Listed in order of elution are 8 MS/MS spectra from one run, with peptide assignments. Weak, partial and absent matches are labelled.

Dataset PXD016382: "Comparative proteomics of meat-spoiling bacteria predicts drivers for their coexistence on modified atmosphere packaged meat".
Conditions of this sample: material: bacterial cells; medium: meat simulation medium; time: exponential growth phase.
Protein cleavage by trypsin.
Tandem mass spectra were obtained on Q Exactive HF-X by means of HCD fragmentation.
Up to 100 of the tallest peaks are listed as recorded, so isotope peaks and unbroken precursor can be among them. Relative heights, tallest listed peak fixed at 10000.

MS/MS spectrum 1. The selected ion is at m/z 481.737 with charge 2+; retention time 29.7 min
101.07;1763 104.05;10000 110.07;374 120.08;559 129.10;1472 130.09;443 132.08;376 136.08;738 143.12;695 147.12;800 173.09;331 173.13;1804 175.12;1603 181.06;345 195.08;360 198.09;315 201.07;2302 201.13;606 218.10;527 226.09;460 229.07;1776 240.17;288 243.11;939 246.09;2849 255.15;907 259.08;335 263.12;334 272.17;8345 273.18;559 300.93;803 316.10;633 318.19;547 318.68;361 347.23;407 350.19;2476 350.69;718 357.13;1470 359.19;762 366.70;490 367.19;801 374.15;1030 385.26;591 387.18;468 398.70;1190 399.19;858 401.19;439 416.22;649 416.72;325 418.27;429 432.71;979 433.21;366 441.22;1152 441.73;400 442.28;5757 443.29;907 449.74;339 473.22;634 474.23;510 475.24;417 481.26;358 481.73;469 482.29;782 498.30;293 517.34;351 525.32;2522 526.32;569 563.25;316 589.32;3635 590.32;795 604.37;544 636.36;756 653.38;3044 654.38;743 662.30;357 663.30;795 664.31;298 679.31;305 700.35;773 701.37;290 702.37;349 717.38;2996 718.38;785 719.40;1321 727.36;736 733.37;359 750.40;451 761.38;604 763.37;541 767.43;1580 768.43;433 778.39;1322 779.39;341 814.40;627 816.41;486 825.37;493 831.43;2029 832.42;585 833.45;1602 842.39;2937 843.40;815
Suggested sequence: MNQM(ox)GLPR, probability 0.99
Precursor neutral mass: 961.459 Da
What each peak is:
| m/z | ion |
|---|---|
| 104.05 | immonium M |
| 272.17 | y2 |
| 442.28 | y4 |
| 589.32 | y5 |
| 653.38 | y6-64 |
| 717.38 | y6 |
| 246.09 | b2 |
| 525.32 | y5-64 |
| 831.43 | y7 |
| 229.07 | b2-17 |
| 101.07 | immonium Q |
| 175.12 | y1 |
| 767.43 | y7-64 |
| 357.13 | b3-17 |
| 374.15 | b3 |
| 243.11 | internal-NQ |
| 255.15 | y2-17 |
| 443.29 | y4 M+1 |
| 590.32 | y5 M+1 |
| 718.38 | y6 M+1 |
| 700.35 | y6-17 |
| 359.19 | y6^2+ |
| 654.38 | y6-64 M+1 |
| 416.22 | y7^2+ |
| 473.22 | parent-17^2+ |
| 814.40 | y7-17 |
| 385.26 | y3 |
| 832.42 | y7 M+1 |
| 526.32 | y5-64 M+1 |
| 273.18 | y2 M+1 |
| 218.10 | a2 |
| 768.43 | y7-64 M+1 |
| 449.74 | parent-64^2+ |
| 416.72 | y7^2+ M+1 |

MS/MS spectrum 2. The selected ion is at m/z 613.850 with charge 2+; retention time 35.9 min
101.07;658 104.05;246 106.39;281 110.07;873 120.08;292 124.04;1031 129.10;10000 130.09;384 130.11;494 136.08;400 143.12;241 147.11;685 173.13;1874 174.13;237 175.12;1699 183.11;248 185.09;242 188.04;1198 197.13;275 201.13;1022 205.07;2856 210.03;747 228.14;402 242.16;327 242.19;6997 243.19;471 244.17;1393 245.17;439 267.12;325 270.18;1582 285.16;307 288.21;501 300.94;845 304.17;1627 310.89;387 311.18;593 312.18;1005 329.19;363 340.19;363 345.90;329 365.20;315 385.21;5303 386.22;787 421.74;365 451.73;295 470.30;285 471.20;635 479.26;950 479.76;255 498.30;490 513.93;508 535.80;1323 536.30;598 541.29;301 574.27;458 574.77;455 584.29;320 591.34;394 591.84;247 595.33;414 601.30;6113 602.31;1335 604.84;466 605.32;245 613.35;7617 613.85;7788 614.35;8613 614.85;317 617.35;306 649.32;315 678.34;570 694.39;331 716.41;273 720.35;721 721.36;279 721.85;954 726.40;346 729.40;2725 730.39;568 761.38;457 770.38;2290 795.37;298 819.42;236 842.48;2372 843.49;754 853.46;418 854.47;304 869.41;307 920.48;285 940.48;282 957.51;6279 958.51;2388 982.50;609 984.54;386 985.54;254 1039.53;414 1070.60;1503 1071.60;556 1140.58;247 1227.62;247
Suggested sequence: (cam)-VLDIKPAEER, probability 0.80
Precursor neutral mass: 1225.685 Da
What each peak is:
| m/z | ion |
|---|---|
| 129.10 | a1 |
| 614.35 | parent^2+ M+1 |
| 613.85 | parent^2+ |
| 242.19 | a2 |
| 957.51 | y8 |
| 601.30 | y5 |
| 385.21 | b3 |
| 729.40 | y6 |
| 958.51 | y8 M+1 |
| 842.48 | y7 |
| 175.12 | y1 |
| 304.17 | y2 |
| 270.18 | b2 |
| 1070.60 | y9 |
| 602.31 | y5 M+1 |
| 535.80 | y9^2+ |
| 479.26 | y8^2+ |
| 386.22 | b3 M+1 |
| 843.49 | y7 M+1 |
| 536.30 | y9^2+ M+1 |
| 1071.60 | y9 M+1 |
| 130.11 | a1 M+1 |
| 498.30 | b4 |
| 243.19 | a2 M+1 |
| 421.74 | y7^2+ |
| 614.85 | parent^2+ M+2 |
| 365.20 | y6^2+ |
| 470.30 | a4 |
| 940.48 | y8-17 |
| 479.76 | y8^2+ M+1 |

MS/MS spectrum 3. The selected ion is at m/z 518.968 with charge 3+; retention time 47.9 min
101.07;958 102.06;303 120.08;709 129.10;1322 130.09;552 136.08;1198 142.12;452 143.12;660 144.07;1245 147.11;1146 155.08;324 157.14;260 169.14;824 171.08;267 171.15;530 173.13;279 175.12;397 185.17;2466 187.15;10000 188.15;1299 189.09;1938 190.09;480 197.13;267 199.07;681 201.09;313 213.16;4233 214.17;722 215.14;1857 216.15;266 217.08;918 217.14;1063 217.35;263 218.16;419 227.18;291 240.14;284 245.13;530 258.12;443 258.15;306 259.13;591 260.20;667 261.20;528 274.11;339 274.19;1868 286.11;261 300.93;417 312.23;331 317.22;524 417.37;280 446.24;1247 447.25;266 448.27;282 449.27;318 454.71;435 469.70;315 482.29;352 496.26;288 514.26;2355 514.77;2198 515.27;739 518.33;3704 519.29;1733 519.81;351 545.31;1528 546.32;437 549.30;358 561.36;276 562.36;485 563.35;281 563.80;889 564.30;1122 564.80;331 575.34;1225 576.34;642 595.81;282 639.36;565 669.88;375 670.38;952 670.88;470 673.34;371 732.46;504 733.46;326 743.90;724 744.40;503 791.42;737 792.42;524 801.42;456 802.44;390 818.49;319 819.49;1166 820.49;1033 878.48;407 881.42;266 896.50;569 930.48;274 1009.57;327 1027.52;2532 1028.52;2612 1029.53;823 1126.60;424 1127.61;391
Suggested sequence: TILVVPEKFSYEK with an M+2 precursor, probability 0.99
Precursor neutral mass: 1553.882 Da (M+2 peak)
What each peak is:
| m/z | ion |
|---|---|
| 187.15 | a2 |
| 1028.52 | y8 M+1 |
| 1027.52 | y8 |
| 514.26 | y8^2+ |
| 514.77 | y8^2+ M+1 |
| 215.14 | b2 |
| 129.10 | y1-18 |
| 188.15 | a2 M+1 |
| 136.08 | immonium Y |
| 147.11 | y1 |
| 564.30 | y9^2+ M+1 |
| 670.38 | y11^2+ M+1 |
| 563.80 | y9^2+ |
| 1029.53 | y8 M+2 |
| 515.27 | y8^2+ M+2 |
| 120.08 | immonium F |
| 259.13 | y2-17 |
| 130.09 | y1-17 |
| 670.88 | y11^2+ M+2 |
| 801.42 | y6 |
| 1126.60 | y9 |
| 669.88 | y11^2+ |
| 673.34 | y5 |
| 564.80 | y9^2+ M+2 |
| 312.23 | internal-LVV |
| 258.15 | y2-18 |
| 102.06 | immonium E |
| 930.48 | y7 |
| 197.13 | b2-18 |
| 216.15 | b2 M+1 |

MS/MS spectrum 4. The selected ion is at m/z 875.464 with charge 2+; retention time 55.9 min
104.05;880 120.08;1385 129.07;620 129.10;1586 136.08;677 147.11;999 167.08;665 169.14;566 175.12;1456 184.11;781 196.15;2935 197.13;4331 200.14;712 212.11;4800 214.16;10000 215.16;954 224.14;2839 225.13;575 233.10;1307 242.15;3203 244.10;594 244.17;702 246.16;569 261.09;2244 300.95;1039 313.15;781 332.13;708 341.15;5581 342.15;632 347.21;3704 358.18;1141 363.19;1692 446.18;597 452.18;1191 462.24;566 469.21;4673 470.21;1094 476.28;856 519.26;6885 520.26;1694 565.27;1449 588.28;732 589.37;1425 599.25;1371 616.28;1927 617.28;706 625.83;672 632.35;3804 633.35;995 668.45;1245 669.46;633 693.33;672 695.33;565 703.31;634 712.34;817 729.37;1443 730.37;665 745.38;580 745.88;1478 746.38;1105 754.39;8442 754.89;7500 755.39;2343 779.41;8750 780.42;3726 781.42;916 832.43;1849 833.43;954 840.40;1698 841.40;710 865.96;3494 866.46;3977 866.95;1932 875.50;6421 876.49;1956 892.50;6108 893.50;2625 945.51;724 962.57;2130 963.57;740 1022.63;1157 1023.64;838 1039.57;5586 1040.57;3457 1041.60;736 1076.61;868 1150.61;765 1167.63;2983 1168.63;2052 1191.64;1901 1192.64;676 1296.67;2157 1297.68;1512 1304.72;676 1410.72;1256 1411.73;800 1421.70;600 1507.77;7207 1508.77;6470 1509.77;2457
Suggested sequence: QLPNEQFIFIGDTAR with an M+1 precursor, probability 0.99
Precursor neutral mass: 1748.913 Da (M+1 peak)
What each peak is:
| m/z | ion |
|---|---|
| 214.16 | a2 |
| 779.41 | y7 |
| 754.39 | y13^2+ |
| 754.89 | y13^2+ M+1 |
| 1507.77 | y13 |
| 519.26 | y5 |
| 1508.77 | y13 M+1 |
| 892.50 | y8 |
| 1039.57 | y9 |
| 341.15 | internal-PNE |
| 212.11 | internal-PN |
| 469.21 | internal-PNEQ |
| 866.46 | parent-18^2+ M+1 |
| 632.35 | y6 |
| 780.42 | y7 M+1 |
| 347.21 | y3 |
| 865.96 | parent-18^2+ |
| 1040.57 | y9 M+1 |
| 242.15 | b2 |
| 1167.63 | y10 |
| 224.14 | b2-18 |
| 893.50 | y8 M+1 |
| 1509.77 | y13 M+2 |
| 755.39 | y13^2+ M+2 |
| 1296.67 | y11 |
| 1168.63 | y10 M+1 |
| 866.95 | parent-18^2+ M+2 |
| 616.28 | internal-PNEQF |
| 840.40 | b7-17 |
| 520.26 | y5 M+1 |
| 1297.68 | y11 M+1 |
| 745.88 | y13-17^2+ |
| 175.12 | y1 |
| 565.27 | b5-17 |
| 729.37 | internal-PNEQFI |
| 120.08 | immonium F |
| 1410.72 | y12 |
| 746.38 | y13-17^2+ M+1 |
| 470.21 | internal-PNEQ M+1 |
| 633.35 | y6 M+1 |
| 215.16 | a2 M+1 |
| 781.42 | y7 M+2 |
| 1411.73 | y12 M+1 |
| 184.11 | internal-PN-28 |
| 1150.61 | y10-17 |
| 841.40 | b7-17 M+1 |
| 617.28 | internal-PNEQF M+1 |
| 693.33 | b6-17 |
| 730.37 | internal-PNEQFI M+1 |
| 342.15 | internal-PNE M+1 |
| 244.10 | internal-NE |
| 745.38 | y13-18^2+ |
| 225.13 | b2-17 |
| 246.16 | y2 |
| 462.24 | y4 |

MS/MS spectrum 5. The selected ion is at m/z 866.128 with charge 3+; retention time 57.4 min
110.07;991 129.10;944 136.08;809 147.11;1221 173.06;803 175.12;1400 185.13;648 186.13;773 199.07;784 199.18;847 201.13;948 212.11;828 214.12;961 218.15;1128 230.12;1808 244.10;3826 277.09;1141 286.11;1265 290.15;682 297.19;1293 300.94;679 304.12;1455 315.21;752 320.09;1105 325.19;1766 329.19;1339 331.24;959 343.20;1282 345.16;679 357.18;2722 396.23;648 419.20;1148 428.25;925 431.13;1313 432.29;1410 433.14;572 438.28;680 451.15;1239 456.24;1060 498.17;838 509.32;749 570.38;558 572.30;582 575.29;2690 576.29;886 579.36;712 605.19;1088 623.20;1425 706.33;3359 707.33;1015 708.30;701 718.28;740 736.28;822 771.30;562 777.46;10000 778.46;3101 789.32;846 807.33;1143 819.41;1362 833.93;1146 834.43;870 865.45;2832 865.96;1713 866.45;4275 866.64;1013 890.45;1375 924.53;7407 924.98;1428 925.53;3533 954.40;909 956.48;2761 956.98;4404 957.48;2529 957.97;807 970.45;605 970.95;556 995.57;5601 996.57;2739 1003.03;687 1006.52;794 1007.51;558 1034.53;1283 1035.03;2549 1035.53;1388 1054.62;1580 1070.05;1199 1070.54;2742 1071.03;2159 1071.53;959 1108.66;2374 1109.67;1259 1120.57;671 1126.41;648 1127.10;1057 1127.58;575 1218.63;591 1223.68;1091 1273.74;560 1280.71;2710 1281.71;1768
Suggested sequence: AGTILAGVPIYAM(ox)TDLKEQMTAQR with an M+2 precursor, probability 0.50 or AGTILAGVPIYAMTDLKEQM(ox)TAQR with an M+2 precursor, probability 0.35
The site of the modification is ambiguous.
Precursor neutral mass: 2595.362 Da (M+2 peak)
What each peak is (top candidate):
| m/z | ion |
|---|---|
| 956.98 | y16^2+ M+1 |
| 956.48 | y16^2+ |
| 1070.54 | y19^2+ M+1 |
| 1035.03 | y18^2+ M+1 |
| 957.48 | y16^2+ M+2 |
| 230.12 | b3 |
| 325.19 | b4-18 |
| 175.12 | y1 |
| 1035.53 | y18^2+ M+2 |
| 1034.53 | y18^2+ |
| 343.20 | b4 |
| 1070.05 | y19^2+ |
| 212.11 | b3-18 |
| 136.08 | immonium Y |
| 957.97 | y16^2+ M+3 |
| 315.21 | a4 |
| 509.32 | b6-18 |

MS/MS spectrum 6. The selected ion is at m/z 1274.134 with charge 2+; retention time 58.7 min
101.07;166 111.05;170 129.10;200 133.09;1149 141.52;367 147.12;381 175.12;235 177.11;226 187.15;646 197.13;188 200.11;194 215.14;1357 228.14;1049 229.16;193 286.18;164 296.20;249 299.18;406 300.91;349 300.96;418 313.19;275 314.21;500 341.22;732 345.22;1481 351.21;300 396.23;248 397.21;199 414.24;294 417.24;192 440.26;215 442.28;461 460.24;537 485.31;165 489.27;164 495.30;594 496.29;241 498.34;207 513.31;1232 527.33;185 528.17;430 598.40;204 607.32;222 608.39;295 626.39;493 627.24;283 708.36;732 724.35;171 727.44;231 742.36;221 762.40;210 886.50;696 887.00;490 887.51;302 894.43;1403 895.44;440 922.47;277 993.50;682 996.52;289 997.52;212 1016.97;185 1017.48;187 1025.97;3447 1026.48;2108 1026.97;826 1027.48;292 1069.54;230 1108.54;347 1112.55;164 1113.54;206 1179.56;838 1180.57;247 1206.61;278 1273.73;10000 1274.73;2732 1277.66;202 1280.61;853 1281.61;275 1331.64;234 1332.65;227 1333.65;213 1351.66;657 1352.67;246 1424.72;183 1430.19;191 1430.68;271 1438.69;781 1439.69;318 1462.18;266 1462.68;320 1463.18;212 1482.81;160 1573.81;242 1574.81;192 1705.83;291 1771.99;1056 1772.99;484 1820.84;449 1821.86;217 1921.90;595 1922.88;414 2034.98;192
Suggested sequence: TLVQALTDN(-nh3)GISATGEVGETFDPTK, probability 0.40
Precursor neutral mass: 2546.253 Da
What each peak is:
| m/z | ion |
|---|---|
| 345.22 | y3 |
| 894.43 | y8 |
| 215.14 | b2 |
| 513.31 | b5 |
| 228.14 | internal-VQ |
| 1280.61 | y12 |
| 1179.56 | y11 |
| 1438.69 | y14 |
| 341.22 | internal-LVQ |
| 708.36 | y6 |
| 993.50 | y9 |
| 1351.66 | y13 |
| 187.15 | a2 |
| 1921.90 | y19 |
| 495.30 | b5-18 |
| 460.24 | y4 |
| 314.21 | b3 |
| 626.39 | b6 |
| 442.28 | b4 |
| 1820.84 | y18 |
| 895.44 | y8 M+1 |
| 299.18 | internal-VQA |
| 147.12 | y1 |
| 1108.54 | y22-18^2+ |
| 1439.69 | y14 M+1 |
| 608.39 | b6-18 |
| 414.24 | internal-QALT |
| 1705.83 | y17 |
| 996.52 | b10 |
| 922.47 | b9-17 |
| 1281.61 | y12 M+1 |
| 313.19 | internal-QAL |
| 296.20 | b3-18 |
| 1180.57 | y11 M+1 |
| 1352.67 | y13 M+1 |
| 496.29 | b5-17 |
| 727.44 | b7 |
| 607.32 | y5 |
| 1821.86 | y18 M+1 |
| 997.52 | b10 M+1 |
| 598.40 | a6 |
| 129.10 | y1-18 |
| 200.11 | internal-QA |
| 2034.98 | y20 |
| 197.13 | b2-18 |
| 101.07 | immonium Q |
| 485.31 | a5 |
| 286.18 | internal-ALT |

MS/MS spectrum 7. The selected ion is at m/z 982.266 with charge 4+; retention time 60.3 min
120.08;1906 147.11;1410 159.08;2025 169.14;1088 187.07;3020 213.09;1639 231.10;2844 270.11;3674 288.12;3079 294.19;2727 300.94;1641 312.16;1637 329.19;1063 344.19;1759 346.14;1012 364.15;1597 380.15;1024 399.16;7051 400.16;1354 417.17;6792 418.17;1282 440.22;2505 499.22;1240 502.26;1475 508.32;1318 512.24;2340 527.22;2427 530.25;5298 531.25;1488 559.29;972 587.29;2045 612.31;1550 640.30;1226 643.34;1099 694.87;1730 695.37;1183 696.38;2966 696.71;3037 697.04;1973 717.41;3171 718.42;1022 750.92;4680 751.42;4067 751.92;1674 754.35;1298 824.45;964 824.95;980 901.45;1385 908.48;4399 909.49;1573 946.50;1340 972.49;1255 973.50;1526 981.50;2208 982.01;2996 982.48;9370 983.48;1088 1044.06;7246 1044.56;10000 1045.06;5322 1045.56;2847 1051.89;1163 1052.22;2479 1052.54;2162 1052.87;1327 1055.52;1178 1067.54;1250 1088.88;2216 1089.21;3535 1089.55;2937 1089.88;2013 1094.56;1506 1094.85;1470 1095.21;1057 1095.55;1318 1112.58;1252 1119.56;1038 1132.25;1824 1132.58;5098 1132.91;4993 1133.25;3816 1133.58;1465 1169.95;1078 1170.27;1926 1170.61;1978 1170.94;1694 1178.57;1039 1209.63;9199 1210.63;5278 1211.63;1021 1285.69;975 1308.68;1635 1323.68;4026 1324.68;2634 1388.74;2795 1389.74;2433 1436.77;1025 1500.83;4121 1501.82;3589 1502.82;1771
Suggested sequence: DATEIIQN(deam)GYHIDGPIVPVDQFPQTSHIESITIFK with an M+2 precursor, probability 0.60 or DATEIIQNGYHIDGPIVPVDQFPQTSHIESITIFK with an M+3 precursor, probability 0.25
The extra dalton could be deamidation or an isotope peak.
From protein: 23S rRNA (Uracil(1939)-C(5))-methyltransferase RlmD (rlmD, A0AB35FXE6)
Position in protein: 421-455
Precursor neutral mass: 3925.035 Da (M+2 peak)
What each peak is (top candidate):
| m/z | ion |
|---|---|
| 1044.56 | y18^2+ M+1 |
| 1044.06 | y18^2+ |
| 399.16 | b4-18 |
| 417.17 | b4 |
| 1045.06 | y18^2+ M+2 |
| 530.25 | b5 |
| 1132.58 | y30^3+ M+1 |
| 1132.91 | y30^3+ M+2 |
| 750.92 | y13^2+ |
| 1500.83 | y13 |
| 751.42 | y13^2+ M+1 |
| 1133.25 | y30^3+ M+3 |
| 270.11 | b3-18 |
| 1501.82 | y13 M+1 |
| 288.12 | b3 |
| 696.71 | y18^3+ M+1 |
| 187.07 | b2 |
| 696.38 | y18^3+ |
| 1045.56 | y18^2+ M+3 |
| 231.10 | internal-TE |
| 294.19 | y2 |
| 440.22 | internal-PVDQ |
| 1052.22 | y28^3+ M+1 |
| 512.24 | b5-18 |
| 587.29 | internal-PVDQF |
| 159.08 | a2 |
| 1170.61 | y31^3+ M+2 |
| 697.04 | y18^3+ M+2 |
| 1170.27 | y31^3+ M+1 |
| 120.08 | immonium F |
| 1132.25 | y30^3+ |
| 1502.82 | y13 M+2 |
| 344.19 | internal-TEI |
| 1170.94 | y31^3+ M+3 |
| 751.92 | y13^2+ M+2 |
| 213.09 | internal-TE-18 |
| 312.16 | internal-PVD |
| 1308.68 | parent^3+ |
| 1094.56 | y29^3+ |
| 531.25 | b5 M+1 |
| 502.26 | a5 |
| 147.11 | y1 |
| 400.16 | b4-18 M+1 |
| 508.32 | y4 |
| 418.17 | b4 M+1 |
| 1051.89 | y28^3+ |
| 643.34 | b6 |
| 1169.95 | y31^3+ |
| 824.95 | y14^2+ M+1 |
| 824.45 | y14^2+ |

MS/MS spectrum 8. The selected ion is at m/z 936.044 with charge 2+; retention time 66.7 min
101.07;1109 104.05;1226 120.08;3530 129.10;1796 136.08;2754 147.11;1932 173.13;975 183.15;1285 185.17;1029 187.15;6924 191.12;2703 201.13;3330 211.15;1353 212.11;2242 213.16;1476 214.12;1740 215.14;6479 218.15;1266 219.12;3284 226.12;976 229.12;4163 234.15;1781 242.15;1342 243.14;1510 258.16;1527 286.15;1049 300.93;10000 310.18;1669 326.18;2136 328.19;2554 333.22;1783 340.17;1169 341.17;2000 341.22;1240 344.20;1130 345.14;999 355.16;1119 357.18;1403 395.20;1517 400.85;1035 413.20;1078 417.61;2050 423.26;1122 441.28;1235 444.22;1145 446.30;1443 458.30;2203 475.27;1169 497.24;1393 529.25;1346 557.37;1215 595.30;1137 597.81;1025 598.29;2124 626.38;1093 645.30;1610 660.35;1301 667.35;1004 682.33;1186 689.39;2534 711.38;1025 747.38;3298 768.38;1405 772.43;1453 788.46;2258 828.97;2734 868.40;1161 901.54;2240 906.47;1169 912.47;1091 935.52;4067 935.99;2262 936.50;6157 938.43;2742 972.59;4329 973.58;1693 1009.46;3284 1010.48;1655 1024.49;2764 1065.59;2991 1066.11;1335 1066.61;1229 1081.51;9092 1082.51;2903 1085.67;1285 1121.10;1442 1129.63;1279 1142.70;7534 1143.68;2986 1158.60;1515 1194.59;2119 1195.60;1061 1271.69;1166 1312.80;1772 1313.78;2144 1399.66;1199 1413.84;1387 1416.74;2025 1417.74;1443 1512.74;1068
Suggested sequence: TIAN(deam)GTGLGLAIVNEIVSK, probability 0.90
Precursor neutral mass: 1870.073 Da
What each peak is:
| m/z | ion |
|---|---|
| 1142.70 | y11 |
| 187.15 | a2 |
| 215.14 | b2 |
| 972.59 | y9 |
| 828.97 | y17^2+ |
| 689.39 | y6 |
| 788.46 | y7 |
| 901.54 | y8 |
| 598.29 | b7-18 |
| 147.11 | y1 |
| 129.10 | y1-18 |
| 333.22 | y3 |
| 234.15 | y2 |
| 1312.80 | y13 |
| 973.58 | y9 M+1 |
| 446.30 | y4 |
| 357.18 | internal-NEI |
| 1413.84 | y14 |
| 242.15 | internal-GLA |
| 1085.67 | y10 |
| 341.22 | internal-GLGL |
| 711.38 | b8-18 |
| 345.14 | internal-AN(deam)GT |